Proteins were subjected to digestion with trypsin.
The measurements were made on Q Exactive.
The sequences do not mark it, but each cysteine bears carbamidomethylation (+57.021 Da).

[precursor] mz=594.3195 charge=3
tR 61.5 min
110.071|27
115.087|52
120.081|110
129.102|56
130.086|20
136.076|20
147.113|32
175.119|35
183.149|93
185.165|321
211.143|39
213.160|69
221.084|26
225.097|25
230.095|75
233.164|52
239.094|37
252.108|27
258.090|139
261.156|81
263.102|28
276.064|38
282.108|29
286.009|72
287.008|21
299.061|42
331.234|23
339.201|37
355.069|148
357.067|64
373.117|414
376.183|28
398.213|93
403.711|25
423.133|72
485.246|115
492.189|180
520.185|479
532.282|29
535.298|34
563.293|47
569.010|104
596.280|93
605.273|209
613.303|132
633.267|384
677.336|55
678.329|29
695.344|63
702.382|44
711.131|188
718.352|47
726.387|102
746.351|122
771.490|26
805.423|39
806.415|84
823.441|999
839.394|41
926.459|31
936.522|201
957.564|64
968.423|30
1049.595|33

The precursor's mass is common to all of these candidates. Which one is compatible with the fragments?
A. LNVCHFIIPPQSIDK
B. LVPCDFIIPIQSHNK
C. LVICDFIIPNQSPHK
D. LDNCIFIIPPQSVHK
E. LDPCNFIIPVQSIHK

It's B: LVPCDFIIPIQSHNK.

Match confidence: 99%
Annotated peaks:
  110.071 imm H
  120.081 imm F
  129.102 y1-H2O
  130.086 y1-NH3
  147.113 y1
  185.165 a2
  213.160 b2
  261.156 y2
  339.201 internal-PIQ
  373.117 internal-PCD
  376.183 internal-DFI
  398.213 y3
  403.711 y7-NH3++
  423.133 internal-CDF
  485.246 y4
  520.185 internal-PCDF
  563.293 internal-PIQSH
  596.280 y5-NH3
  613.303 y5
  633.267 internal-PCDFI
  677.336 internal-PIQSHN
  726.387 y6
  746.351 internal-PCDFII
  805.423 y7-H2O
  806.415 y7-NH3
  823.441 y7
  936.522 y8